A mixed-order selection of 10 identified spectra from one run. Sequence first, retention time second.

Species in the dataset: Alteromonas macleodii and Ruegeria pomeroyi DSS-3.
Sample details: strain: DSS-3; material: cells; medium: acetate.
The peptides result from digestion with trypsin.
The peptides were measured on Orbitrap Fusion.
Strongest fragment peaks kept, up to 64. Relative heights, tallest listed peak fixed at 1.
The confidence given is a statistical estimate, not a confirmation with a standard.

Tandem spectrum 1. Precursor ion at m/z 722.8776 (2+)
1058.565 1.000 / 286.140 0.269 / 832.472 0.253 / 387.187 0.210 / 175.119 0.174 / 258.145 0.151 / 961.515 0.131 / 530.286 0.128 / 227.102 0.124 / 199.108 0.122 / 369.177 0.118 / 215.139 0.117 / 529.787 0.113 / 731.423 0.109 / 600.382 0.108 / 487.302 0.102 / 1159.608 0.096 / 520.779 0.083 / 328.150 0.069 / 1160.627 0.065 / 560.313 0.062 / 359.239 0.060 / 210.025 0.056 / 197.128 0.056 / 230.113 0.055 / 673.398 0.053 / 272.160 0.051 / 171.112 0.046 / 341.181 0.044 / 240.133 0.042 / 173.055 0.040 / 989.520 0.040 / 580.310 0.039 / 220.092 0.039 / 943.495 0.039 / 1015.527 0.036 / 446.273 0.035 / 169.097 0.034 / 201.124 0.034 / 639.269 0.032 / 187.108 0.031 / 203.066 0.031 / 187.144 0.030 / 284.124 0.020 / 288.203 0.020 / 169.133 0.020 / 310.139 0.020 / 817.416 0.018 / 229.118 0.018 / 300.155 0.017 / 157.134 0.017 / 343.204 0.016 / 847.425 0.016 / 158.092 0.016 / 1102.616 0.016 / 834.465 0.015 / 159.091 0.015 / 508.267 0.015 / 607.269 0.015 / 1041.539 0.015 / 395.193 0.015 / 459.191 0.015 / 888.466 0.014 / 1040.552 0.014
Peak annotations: y1 +R = 175.119, y2 +I = 288.203, y3 +A = 359.239, y4 +Q = 487.302, y5 +I = 600.382, y6 +M = 731.423, y7 +T = 832.472, y8 +E = 961.515, y9 +P = 1058.565, y9^2 = 529.787, y10 +T = 1159.608, y10^2 = 580.310, b2 +DG = 173.055, b3 +L = 286.140, b4 +T = 387.187, y1-NH3 = 158.092, y8-H2O = 943.495, y9-H2O = 1040.552, y9-NH3 = 1041.539, y9-H2O^2 = 520.779, b4-H2O = 369.177, a3 = 258.145, internal GL = 171.112, internal LT-CO = 187.144, internal LT-H2O = 197.128, internal TP = 199.108, internal LT = 215.139, internal PE = 227.102, internal GLT = 272.160, internal TPE-H2O = 310.139, internal TPE = 328.150, internal PETM = 459.191, y9^2 M+1 = 530.286
Suggested sequence: DGLTPETMIQAIR
Assignment confidence: confident, 99%
RT: 113.3 min

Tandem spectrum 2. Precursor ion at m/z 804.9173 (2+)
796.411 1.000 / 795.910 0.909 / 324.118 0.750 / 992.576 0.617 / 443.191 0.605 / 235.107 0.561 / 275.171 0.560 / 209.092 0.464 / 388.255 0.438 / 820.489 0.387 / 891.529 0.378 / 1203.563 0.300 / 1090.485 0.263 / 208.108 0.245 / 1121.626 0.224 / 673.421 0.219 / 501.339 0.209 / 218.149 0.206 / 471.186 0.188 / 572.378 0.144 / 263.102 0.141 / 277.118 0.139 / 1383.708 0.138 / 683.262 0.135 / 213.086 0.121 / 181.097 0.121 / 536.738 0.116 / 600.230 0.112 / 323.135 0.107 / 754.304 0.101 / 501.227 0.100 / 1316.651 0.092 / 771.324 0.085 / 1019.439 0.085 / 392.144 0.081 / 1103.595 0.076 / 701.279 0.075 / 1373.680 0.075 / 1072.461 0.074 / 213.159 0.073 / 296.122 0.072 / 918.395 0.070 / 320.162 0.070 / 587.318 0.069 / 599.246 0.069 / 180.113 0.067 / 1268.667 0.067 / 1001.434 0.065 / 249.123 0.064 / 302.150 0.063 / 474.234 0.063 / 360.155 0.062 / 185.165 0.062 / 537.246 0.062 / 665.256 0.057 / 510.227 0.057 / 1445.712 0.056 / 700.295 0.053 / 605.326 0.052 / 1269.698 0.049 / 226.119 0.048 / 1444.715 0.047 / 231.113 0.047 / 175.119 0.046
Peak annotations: y2 +AK = 218.149, y3 +G = 275.171, y4 +L = 388.255, y5 +L = 501.339, y6 +A = 572.378, y7 +T = 673.421, y8 +F = 820.489, y9 +A = 891.529, y10 +T = 992.576, y11 +E = 1121.626, y13 +DF = 1383.708, b2 +QP = 226.119, b2-H2O = 208.108, b2-NH3 = 209.092, b3-H2O = 323.135, b3-NH3 = 324.118, b4-NH3 = 471.186, b5-H2O = 599.246, b5-NH3 = 600.230, b6-H2O = 700.295, b6-NH3 = 701.279, b7-H2O = 771.324, b8-H2O = 918.395, b9-H2O = 1019.439, b10-H2O = 1090.485, b11-H2O = 1203.563, b12-H2O = 1316.651, b13-H2O = 1373.680, b14-H2O = 1444.715, precursor-H2O^2 = 795.910, internal PD = 213.086, internal FT-H2O = 231.113, internal DF-CO = 235.107, internal FT = 249.123, internal DF = 263.102, internal FE = 277.118, internal TAF-H2O = 302.150, internal TAF = 320.162, internal PDF = 360.155, internal DFE = 392.144, precursor-H2O^2 M+1 = 796.411, b14-H2O M+1 = 1445.712
Suggested sequence: QPDFETAFTALLGAK
Assignment confidence: confident, 99%
RT: 135.9 min

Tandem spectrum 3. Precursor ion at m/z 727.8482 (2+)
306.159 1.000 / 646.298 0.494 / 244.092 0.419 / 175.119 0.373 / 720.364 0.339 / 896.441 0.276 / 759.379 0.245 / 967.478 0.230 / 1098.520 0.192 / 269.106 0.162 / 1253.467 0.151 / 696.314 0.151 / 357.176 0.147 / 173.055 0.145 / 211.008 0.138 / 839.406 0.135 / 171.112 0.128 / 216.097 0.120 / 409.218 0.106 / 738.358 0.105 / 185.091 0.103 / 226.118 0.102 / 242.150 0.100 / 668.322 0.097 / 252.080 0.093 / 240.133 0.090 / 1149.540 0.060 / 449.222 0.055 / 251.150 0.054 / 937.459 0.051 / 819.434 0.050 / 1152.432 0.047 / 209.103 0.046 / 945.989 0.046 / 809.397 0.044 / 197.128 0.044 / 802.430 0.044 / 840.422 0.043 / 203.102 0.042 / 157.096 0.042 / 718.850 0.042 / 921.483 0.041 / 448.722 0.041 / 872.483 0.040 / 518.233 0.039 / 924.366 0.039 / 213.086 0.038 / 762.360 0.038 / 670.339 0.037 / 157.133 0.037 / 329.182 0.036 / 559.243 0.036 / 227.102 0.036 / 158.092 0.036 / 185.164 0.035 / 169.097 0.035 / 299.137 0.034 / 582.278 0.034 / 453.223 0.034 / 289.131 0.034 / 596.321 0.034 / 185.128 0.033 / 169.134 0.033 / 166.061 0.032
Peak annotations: y1 +R = 175.119, y2 +M = 306.159, y4 +PD = 518.233, y6 +GA = 646.298, y7 +L = 759.379, y8 +H = 896.441, y8^2 = 448.722, y9 +A = 967.478, y10 +M = 1098.520, y13^2 +GAL = 670.339, b2 +DG = 173.055, b3 +A = 244.092, b4 +L = 357.176, b7 +MAH = 696.314, b8 +L = 809.397, b10 +GA = 937.459, b12 +PD = 1149.540, y1-NH3 = 158.092, y2-NH3 = 289.131, a3 = 216.097, a4 = 329.182, a7 = 668.322, precursor-H2O^2 = 718.850, internal AL-CO = 157.133, internal AP = 169.097, internal LG = 171.112, internal PD-CO = 185.091, internal AL = 185.128, internal AH = 209.103, internal PD = 213.086, internal GAP = 226.118, internal GAL = 242.150, internal HL = 251.150
Suggested sequence: DGALMAHLGAPDMR
Assignment confidence: confident, 99%
RT: 84.3 min

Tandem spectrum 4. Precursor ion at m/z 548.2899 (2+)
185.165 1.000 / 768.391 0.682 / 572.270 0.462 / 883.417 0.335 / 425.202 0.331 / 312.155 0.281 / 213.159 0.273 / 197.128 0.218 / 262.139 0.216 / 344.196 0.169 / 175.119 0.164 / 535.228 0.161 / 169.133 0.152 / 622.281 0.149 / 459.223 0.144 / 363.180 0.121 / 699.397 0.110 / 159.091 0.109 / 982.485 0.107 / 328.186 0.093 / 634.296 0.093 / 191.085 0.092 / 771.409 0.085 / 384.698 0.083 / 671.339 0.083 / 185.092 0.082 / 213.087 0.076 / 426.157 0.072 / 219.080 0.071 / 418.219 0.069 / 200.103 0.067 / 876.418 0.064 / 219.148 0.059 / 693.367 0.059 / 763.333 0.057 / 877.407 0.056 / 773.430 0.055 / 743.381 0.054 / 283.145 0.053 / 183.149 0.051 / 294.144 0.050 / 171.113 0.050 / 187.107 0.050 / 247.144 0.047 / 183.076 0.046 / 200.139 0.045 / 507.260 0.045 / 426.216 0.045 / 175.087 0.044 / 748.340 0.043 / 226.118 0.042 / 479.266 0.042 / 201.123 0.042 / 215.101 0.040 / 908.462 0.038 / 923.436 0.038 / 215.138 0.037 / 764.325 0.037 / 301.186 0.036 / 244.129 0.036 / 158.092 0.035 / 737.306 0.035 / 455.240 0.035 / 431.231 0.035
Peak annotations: y2 +DK = 262.139, y3 +Y = 425.202, y4 +F = 572.270, y5 +V = 671.339, y6 +P = 768.391, y6^2 = 384.698, y7 +D = 883.417, y8 +V = 982.485, b2 +IV = 213.159, b3 +D = 328.186, y2-H2O = 244.129, a2 = 185.165, internal PV-CO = 169.133, internal DP-CO = 185.092, internal VD-CO = 187.107, internal PV = 197.128, internal DP = 213.087, internal VD = 215.101, internal VF-CO = 219.148, internal VF = 247.144, internal VDP = 312.155, internal PVF = 344.196, internal DPVF = 459.223, internal PVFY = 507.260, internal PVFYD = 622.281
Suggested sequence: IVDPVFYDK
Assignment confidence: confident, 99%
RT: 81.0 min

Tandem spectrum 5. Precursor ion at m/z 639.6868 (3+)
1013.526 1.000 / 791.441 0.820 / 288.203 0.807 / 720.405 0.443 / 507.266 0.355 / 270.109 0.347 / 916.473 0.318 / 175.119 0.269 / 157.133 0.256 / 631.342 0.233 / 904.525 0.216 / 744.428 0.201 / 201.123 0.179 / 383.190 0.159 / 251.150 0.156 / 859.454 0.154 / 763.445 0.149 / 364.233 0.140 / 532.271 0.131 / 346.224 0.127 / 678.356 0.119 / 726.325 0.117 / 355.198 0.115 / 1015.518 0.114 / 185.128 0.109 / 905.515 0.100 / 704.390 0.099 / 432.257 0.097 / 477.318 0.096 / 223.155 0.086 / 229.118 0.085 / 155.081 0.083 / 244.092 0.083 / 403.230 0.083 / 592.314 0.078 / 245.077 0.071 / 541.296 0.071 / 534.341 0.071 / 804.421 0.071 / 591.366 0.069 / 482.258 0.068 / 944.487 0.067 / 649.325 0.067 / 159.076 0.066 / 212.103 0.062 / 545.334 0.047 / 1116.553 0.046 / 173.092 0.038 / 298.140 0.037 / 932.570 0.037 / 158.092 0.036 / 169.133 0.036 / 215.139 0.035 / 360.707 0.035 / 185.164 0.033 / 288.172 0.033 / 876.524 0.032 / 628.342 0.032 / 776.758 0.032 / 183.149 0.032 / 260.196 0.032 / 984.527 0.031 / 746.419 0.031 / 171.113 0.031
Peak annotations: y1 +R = 175.119, y2 +L = 288.203, y3 +D = 403.230, y4 +E = 532.271, y5 +V = 631.342, y6 +L = 744.428, y7 +D = 859.454, y8 +G = 916.473, y9 +P = 1013.526, y9^2 = 507.266, b2 +HL = 251.150, b3 +L = 364.233, b4 +L = 477.318, b5 +G = 534.341, b6 +G = 591.366, b7 +E = 720.405, b7^2 = 360.707, b8 +A = 791.441, b9 +L = 904.525, y1-NH3 = 158.092, b3-H2O = 346.224, a2 = 223.155, a8 = 763.445, a9 = 876.524, internal PG = 155.081, internal AL-CO = 157.133, internal LG = 171.113, internal AL = 185.128, internal DL-CO = 201.123, internal DL = 229.118, internal GGE = 244.092, internal ED = 245.077, internal PGD = 270.109, internal LPGD = 383.190, internal PGDLV = 482.258
Suggested sequence: HLLLGGEALPGDLVEDLR
Assignment confidence: confident, 99%
RT: 120.3 min

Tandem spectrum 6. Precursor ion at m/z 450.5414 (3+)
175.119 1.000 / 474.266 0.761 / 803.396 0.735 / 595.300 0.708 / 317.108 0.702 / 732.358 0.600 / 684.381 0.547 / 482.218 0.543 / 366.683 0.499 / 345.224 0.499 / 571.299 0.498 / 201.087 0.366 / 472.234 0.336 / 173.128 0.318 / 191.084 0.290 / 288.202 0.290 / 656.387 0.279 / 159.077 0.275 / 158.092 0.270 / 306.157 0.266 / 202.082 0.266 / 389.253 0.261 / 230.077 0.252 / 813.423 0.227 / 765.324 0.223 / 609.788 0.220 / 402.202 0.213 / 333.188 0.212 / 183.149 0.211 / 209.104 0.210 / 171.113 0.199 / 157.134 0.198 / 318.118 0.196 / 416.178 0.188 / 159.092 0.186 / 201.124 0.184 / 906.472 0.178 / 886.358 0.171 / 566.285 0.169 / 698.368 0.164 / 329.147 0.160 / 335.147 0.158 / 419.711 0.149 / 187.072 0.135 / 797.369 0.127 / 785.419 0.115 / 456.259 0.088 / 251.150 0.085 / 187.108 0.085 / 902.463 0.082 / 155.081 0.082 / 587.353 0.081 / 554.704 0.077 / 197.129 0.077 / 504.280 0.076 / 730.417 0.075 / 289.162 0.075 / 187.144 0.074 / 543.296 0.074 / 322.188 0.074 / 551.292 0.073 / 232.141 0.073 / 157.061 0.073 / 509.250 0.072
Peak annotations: y1 +R = 175.119, y2 +C[+57.0215] = 335.147, y3 +F = 482.218, y4 +L = 595.300, y5 +H = 732.358, y5^2 = 366.683, y6 +A = 803.396, y6^2 = 402.202, y7 +V = 902.463, y8^2 +D = 509.250, y10^2 +SN = 609.788, y1-NH3 = 158.092, y2-NH3 = 318.118, a2 = 191.084, internal SND = 317.108, internal AHL = 322.188, internal NDV = 329.147, internal SNDV = 416.178
Suggested sequence: MSNDVAHLFC[+57.0215]R
Assignment confidence: confident, 99%
RT: 84.2 min

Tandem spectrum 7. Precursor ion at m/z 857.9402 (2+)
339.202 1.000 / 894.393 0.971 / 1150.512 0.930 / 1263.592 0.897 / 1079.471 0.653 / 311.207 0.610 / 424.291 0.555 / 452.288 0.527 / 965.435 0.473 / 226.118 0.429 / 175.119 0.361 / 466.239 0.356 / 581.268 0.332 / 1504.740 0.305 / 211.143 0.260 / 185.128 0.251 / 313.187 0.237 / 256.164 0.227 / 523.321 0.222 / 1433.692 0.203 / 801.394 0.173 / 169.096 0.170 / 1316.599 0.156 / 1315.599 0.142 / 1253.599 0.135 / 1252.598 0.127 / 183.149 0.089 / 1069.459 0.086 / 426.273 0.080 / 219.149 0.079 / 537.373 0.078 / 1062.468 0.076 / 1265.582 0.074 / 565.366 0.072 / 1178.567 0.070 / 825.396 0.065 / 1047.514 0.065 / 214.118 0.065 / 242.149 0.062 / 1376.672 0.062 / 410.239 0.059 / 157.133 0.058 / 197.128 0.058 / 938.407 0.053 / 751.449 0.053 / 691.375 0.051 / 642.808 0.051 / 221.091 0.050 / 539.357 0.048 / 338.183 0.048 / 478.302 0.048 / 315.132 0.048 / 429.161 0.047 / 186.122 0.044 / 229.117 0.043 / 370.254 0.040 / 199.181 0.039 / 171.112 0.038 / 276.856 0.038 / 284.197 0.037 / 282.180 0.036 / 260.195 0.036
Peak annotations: y1 +R = 175.119, y2 +Y = 338.183, y3 +Q = 466.239, y4 +D = 581.268, y7 +PTD = 894.393, y8 +A = 965.435, y9 +N = 1079.471, y10 +A = 1150.512, y11 +L = 1263.592, y12 +I = 1376.672, y13 +G = 1433.692, y14 +A = 1504.740, y15^2 +P = 801.394, b2 +IP = 211.143, b3 +A = 282.180, b4 +G = 339.202, b5 +I = 452.288, b6 +L = 565.366, a2 = 183.149, a4 = 311.207, a5 = 424.291, a6 = 537.373, internal LA-CO = 157.133, internal PA = 169.096, internal GI = 171.112, internal LA = 185.128, internal PAG = 226.118, internal AGI = 242.149, internal GIL = 284.197, internal PTDD = 429.161, internal PAGILA = 523.321
Suggested sequence: IPAGILANAPTDDQYR
Assignment confidence: confident, 99%
RT: 85.8 min

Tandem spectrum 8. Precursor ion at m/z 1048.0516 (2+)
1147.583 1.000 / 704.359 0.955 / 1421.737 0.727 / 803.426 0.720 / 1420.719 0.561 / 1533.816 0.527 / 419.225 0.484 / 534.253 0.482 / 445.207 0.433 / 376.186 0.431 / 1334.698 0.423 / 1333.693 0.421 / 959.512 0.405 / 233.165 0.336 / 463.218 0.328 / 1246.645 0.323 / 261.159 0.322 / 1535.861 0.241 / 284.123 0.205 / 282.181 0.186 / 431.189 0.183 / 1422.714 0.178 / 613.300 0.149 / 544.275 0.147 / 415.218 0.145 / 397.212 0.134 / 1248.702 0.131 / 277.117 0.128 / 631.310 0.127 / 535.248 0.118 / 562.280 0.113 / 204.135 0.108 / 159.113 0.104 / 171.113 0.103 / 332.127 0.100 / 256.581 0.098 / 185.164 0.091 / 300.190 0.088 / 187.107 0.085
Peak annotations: y2 +GK = 204.135, y4 +SQ = 419.225, y5 +D = 534.253, y7 +GL = 704.359, y8 +V = 803.426, y10 +GV = 959.512, y12 +TS = 1147.583, y13 +V = 1246.645, y14 +S = 1333.693, y15 +S = 1420.719, y16 +L = 1533.816, b2 +LF = 261.159, b3 +D = 376.186, b4 +S = 463.218, b5 +V = 562.280, y2-NH3 = 187.107, b4-H2O = 445.207, b5-H2O = 544.275, a2 = 233.165, internal GL = 171.113, internal SVL-H2O = 282.181, internal SVL = 300.190, internal DSVL = 415.218, y14 M+1 = 1334.698
Suggested sequence: LFDSVLSSVTSGVVGLDSQGK
Assignment confidence: confident, 99%
RT: 128.5 min

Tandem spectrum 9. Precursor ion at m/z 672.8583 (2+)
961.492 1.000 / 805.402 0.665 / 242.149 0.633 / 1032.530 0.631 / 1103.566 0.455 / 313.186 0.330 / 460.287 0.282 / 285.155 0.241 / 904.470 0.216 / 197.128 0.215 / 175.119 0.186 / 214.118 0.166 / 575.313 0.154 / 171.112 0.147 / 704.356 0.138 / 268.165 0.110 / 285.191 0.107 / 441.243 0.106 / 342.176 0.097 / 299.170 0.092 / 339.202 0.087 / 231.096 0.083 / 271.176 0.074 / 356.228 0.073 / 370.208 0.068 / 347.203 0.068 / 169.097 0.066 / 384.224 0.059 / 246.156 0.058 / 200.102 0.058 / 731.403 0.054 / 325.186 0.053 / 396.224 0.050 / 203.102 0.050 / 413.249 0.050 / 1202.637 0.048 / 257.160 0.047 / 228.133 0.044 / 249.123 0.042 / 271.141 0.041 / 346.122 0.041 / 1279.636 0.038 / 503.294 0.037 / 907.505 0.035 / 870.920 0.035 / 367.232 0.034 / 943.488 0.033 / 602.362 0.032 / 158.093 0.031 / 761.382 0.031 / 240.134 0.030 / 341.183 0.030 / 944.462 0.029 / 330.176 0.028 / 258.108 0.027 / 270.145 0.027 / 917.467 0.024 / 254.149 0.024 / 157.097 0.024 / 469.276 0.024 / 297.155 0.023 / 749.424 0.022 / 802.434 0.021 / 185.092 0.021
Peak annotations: y1 +R = 175.119, y2 +A = 246.156, y3 +T = 347.203, y4 +L = 460.287, y5 +D = 575.313, y6 +E = 704.356, y7 +T = 805.402, y8 +V = 904.470, y9 +G = 961.492, y10 +A = 1032.530, y11 +A = 1103.566, y12 +V = 1202.637, b3 +AAV = 242.149, b4 +A = 313.186, b5 +A = 384.224, b6 +G = 441.243, y1-NH3 = 158.093, y3-NH3 = 330.176, y9-H2O = 943.488, y9-NH3 = 944.462, a4 = 285.191, a5 = 356.228, a6 = 413.249, internal GV = 157.097, internal AV = 171.112, internal AAG = 200.102, internal TE-CO = 203.102, internal AGV = 228.133, internal TE = 231.096, internal VAAG = 299.170, internal TED = 346.122
Suggested sequence: AAVAAGVTEDLTAR
Assignment confidence: confident, 99%
RT: 74.4 min

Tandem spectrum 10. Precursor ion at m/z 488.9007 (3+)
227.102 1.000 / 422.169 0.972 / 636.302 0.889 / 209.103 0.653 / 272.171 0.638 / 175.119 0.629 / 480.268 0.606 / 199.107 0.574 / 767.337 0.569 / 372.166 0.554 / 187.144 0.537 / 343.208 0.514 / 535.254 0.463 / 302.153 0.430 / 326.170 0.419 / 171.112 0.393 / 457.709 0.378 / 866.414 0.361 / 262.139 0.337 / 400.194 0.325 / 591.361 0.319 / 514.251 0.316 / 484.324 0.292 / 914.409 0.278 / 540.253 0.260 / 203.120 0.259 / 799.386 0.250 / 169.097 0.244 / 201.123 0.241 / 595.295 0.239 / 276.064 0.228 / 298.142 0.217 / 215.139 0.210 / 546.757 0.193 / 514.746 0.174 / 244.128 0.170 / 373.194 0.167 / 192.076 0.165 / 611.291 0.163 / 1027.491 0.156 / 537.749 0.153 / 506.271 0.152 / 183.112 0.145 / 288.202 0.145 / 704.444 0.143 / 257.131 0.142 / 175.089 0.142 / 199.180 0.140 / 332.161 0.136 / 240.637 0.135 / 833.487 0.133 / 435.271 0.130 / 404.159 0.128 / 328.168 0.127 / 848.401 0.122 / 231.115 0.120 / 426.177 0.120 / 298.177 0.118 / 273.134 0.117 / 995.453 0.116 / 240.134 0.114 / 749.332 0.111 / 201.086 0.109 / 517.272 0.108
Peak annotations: y2 +DK = 262.139, y3 +C[+57.0215] = 422.169, y4 +L = 535.254, y5 +T = 636.302, y6 +M = 767.337, y7 +V = 866.414, y8 +E = 995.453, y9^2 +P = 546.757, b2 +GL = 171.112, b3 +M = 302.153, b4 +A = 373.194, y2-H2O = 244.128, y3-H2O = 404.159, y6-H2O = 749.332, y7-H2O = 848.401, y9-H2O^2 = 537.749, internal PEV = 326.170, internal VMT = 332.161
Suggested sequence: GLMAPEVMTLC[+57.0215]DK
Assignment confidence: confident, 99%
Further peaks fit a co-eluting peptide: AHYPAATTLLDGFDHAPR (4+), giving y1 = 175.119, b2 = 209.103, y2 = 272.171, y3 = 343.208, b3 = 372.166, y4 = 480.268, b5 = 540.253, y5 = 595.295, b6 = 611.291, y7 = 799.386, y8 = 914.409, y9 = 1027.491
RT: 97.3 min